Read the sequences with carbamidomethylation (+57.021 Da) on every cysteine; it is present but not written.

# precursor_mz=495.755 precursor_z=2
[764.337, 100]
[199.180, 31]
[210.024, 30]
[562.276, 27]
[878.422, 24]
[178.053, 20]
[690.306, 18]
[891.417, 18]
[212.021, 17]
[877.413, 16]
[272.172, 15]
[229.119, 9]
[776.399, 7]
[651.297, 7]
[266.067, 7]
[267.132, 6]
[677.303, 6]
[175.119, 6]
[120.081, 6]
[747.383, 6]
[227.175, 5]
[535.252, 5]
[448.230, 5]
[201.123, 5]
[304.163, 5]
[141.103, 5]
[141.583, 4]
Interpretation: LLSDNLCR 99%
Theoretical neutral mass: 989.4964 Da; Share of listed intensity explained: 49%; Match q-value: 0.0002; Organism: Homo sapiens; Order not shown by the fragments: L6-C7
Fragment matches:
* 175.119 = y1+
* 199.180 = a2+
* 201.123 = internal-LS
* 227.175 = b2+
* 448.230 = y3+
* 562.276 = y4+
* 677.303 = y5+
* 764.337 = y6+
* 877.413 = y7+

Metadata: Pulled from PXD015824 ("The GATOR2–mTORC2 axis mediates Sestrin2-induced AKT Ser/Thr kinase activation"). Sample from Homo sapiens. Sample conditions: strain: HepG2; material: cell lysate; extract: anti-Flag pull-down; time: 24 h after adenovirus. The proteins had been digested by trypsin. Mass spectrometer: Orbitrap Fusion. Fragmentation method: HCD.